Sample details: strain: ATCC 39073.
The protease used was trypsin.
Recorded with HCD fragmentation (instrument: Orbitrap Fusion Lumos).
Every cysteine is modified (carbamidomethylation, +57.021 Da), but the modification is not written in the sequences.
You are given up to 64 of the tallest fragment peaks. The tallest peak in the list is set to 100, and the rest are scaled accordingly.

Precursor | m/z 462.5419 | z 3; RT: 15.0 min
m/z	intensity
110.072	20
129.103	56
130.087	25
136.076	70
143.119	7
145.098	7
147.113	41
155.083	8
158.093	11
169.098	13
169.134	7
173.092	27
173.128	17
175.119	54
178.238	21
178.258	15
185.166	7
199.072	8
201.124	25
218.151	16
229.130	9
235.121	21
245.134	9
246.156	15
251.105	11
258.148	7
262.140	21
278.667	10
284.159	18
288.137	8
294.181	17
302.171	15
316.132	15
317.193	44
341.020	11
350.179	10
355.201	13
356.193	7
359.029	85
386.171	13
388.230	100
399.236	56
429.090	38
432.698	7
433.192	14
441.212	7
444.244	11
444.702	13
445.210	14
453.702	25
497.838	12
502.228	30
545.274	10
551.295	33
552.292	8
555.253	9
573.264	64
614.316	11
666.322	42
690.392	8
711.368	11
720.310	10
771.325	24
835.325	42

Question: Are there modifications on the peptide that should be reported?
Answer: Modified: yes (oxidation on M6).

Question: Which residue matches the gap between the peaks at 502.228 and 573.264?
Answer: With a residue mass of 71.037, alanine (A) matches the gap of 71.036.

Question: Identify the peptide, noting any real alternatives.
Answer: SREEAM[Oxidation]DYAAAR
Estimated probability: 99%
Alternative assignments: nothing close

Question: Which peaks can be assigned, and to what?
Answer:
- 175.119: y1
- 246.156: y2
- 317.193: y3
- 388.230: y4
- 551.295: y5
- 666.322: y6
- 502.228: b4
- 573.264: b5
- 835.325: b7
- 158.093: y1-17
- 229.130: y2-17
- 555.253: b5-18
- 771.325: b7-64
- 441.212: precursor-64(3+)
- 136.076: immonium Y